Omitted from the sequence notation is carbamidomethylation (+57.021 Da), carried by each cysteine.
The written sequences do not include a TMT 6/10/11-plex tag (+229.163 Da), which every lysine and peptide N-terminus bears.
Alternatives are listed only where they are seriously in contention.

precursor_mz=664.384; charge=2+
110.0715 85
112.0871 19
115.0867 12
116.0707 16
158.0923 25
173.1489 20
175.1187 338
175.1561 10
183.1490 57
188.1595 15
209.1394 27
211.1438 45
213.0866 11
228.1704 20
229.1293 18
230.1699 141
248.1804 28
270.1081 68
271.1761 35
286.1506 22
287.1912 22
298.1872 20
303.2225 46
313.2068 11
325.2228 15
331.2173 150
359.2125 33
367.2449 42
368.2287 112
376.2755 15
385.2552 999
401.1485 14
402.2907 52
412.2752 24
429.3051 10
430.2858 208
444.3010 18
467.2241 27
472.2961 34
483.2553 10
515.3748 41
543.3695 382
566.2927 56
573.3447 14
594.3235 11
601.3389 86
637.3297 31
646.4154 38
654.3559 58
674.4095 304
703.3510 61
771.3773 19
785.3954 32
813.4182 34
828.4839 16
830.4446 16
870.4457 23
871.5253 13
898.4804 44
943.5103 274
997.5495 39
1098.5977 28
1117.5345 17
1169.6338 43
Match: TVLMPGDPLR [99%]
Calculated monoisotopic mass: 1326.7532 Da; Matched intensity: 80%; Bond coverage: 7 of 9; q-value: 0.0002; Precursor neutral mass: 1326.753 Da; Residues whose order the peaks leave open: P5-G6, P8-L9
Interpreted peaks: Imm-R-NH3 112.09; y1-NH3 158.09; y1 175.12; int(PL-CO) 183.15; int(PL) 211.14; int(DP) 213.09; tag ion 230.17; int(PGD) 270.11; y2-NH3 271.18; a1 303.22; b1 331.22; y3-H2O 367.24; y3-NH3 368.23; y3 385.26; int(MPGD) 401.15; a2 402.29; b2-H2O 412.28; b2 430.29; y4-NH3 483.26; a3 515.37; b3 543.37; y6-NH3 637.33; a4 646.42; y6 654.36; b4 674.41; y7 785.40; b6 828.48; y8 898.48; b7 943.51; y9 997.55

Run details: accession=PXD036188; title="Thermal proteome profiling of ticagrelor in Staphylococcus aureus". Organism: Staphylococcus aureus. The sample: tmt mix: ticagrelor doses and temperatures (2D thermal proteome profiling). For digestion, trypsin was used. The measurements were made on Q Exactive.